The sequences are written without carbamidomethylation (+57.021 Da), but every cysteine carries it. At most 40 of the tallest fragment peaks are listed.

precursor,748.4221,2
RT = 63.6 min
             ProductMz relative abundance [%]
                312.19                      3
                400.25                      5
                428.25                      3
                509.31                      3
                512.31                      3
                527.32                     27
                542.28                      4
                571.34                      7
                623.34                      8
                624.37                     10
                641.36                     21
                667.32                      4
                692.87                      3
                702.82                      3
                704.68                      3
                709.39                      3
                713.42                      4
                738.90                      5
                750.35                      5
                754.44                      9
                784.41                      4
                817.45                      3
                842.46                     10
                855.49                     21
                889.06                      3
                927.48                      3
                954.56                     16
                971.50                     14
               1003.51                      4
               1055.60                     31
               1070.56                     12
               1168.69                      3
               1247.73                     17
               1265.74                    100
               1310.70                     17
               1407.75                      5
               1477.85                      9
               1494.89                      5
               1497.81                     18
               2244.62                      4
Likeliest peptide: TEPLTVTLNPPSVK 99%
Modified residues: none | Elemental formula: C67H114N16O22 | Bond coverage: 8 of 13 | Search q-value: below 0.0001 | Order not shown by the fragments: T1-E2, P10-K14
Assignments: 1265.74: y12, 1055.60: y10, 527.32: y5, 855.49: b8, 1247.73: y12-H2O, 954.56: y9, 624.37: y12-H2O^2+, 754.44: y7, 623.34: b6-H2O, 542.28: b5, 312.19: PLT internal, 428.25: y8^2+, 509.31: y5-H2O, 1168.69: y11, 512.31: PLTVT internal

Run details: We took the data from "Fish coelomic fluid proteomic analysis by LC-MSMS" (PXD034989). The proteins were cleaved with trypsin. The mass spectrometer was timsTOF Pro.